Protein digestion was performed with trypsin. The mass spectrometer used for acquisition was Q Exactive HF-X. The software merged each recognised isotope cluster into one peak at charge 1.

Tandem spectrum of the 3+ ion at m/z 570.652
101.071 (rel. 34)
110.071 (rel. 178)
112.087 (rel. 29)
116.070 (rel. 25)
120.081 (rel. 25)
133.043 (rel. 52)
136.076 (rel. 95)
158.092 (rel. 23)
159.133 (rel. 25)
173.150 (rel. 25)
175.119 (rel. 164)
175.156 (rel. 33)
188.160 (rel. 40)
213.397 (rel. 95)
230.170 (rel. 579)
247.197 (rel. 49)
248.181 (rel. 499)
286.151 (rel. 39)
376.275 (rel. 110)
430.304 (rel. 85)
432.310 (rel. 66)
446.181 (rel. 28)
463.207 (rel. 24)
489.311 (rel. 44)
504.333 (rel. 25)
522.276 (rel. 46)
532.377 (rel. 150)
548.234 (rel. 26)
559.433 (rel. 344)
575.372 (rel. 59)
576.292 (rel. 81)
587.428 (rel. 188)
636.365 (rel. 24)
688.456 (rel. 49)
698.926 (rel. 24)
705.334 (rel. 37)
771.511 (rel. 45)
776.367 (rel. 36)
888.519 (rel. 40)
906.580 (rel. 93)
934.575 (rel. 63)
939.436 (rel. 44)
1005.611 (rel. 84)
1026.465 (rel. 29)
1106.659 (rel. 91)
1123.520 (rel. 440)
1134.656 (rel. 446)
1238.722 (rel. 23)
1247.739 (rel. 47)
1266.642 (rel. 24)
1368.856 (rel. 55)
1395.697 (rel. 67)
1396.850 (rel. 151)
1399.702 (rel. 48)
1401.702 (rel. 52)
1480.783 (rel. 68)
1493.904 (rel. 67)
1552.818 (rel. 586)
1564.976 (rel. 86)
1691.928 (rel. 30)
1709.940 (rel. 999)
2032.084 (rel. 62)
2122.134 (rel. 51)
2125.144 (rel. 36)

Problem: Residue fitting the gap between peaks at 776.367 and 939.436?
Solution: Gap: 163.069 | Match: tyrosine (Y) | Residue mass: 163.063

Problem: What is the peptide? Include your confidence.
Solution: [+229.1629]-K[+229.1629]PSYAEIC[+57.0215]QR
Match confidence: 99%

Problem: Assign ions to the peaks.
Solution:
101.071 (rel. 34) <Imm-Q>
110.071 (rel. 178) <?>
112.087 (rel. 29) <Imm-R-NH3>
116.070 (rel. 25) <?>
120.081 (rel. 25) <?>
133.043 (rel. 52) <Imm-C(cam)>
136.076 (rel. 95) <Imm-Y>
158.092 (rel. 23) <y1-NH3>
159.133 (rel. 25) <?>
173.150 (rel. 25) <?>
175.119 (rel. 164) <y1>
175.156 (rel. 33) <?>
188.160 (rel. 40) <?>
213.397 (rel. 95) <?>
230.170 (rel. 579) <cleaved tag>
247.197 (rel. 49) <?>
248.181 (rel. 499) <?>
286.151 (rel. 39) <y2-NH3>
376.275 (rel. 110) <?>
430.304 (rel. 85) <?>
432.310 (rel. 66) <?>
446.181 (rel. 28) <y3-NH3>
463.207 (rel. 24) <y3>
489.311 (rel. 44) <?>
504.333 (rel. 25) <?>
522.276 (rel. 46) <?>
532.377 (rel. 150) <?>
548.234 (rel. 26) <internal PSYAE>
559.433 (rel. 344) <a1>
575.372 (rel. 59) <?>
576.292 (rel. 81) <y4>
587.428 (rel. 188) <b1>
636.365 (rel. 24) <?>
688.456 (rel. 49) <?>
698.926 (rel. 24) <?>
705.334 (rel. 37) <y5>
771.511 (rel. 45) <b3>
776.367 (rel. 36) <y6>
888.519 (rel. 40) <?>
906.580 (rel. 93) <a4>
934.575 (rel. 63) <b4>
939.436 (rel. 44) <y7>
1005.611 (rel. 84) <b5>
1026.465 (rel. 29) <y8>
1106.659 (rel. 91) <a6>
1123.520 (rel. 440) <y9>
1134.656 (rel. 446) <b6>
1238.722 (rel. 23) <?>
1247.739 (rel. 47) <b7>
1266.642 (rel. 24) <?>
1368.856 (rel. 55) <?>
1395.697 (rel. 67) <?>
1396.850 (rel. 151) <?>
1399.702 (rel. 48) <?>
1401.702 (rel. 52) <?>
1480.783 (rel. 68) <?>
1493.904 (rel. 67) <?>
1552.818 (rel. 586) <?>
1564.976 (rel. 86) <?>
1691.928 (rel. 30) <?>
1709.940 (rel. 999) <precursor>
2032.084 (rel. 62) <?>
2122.134 (rel. 51) <?>
2125.144 (rel. 36) <?>

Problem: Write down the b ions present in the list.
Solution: b1, b3, b4, b5, b6 and b7.

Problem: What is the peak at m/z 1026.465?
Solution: m/z 1026.465 is due to y8, that is, the last 8 residues (SYAEICQR), charge 1+.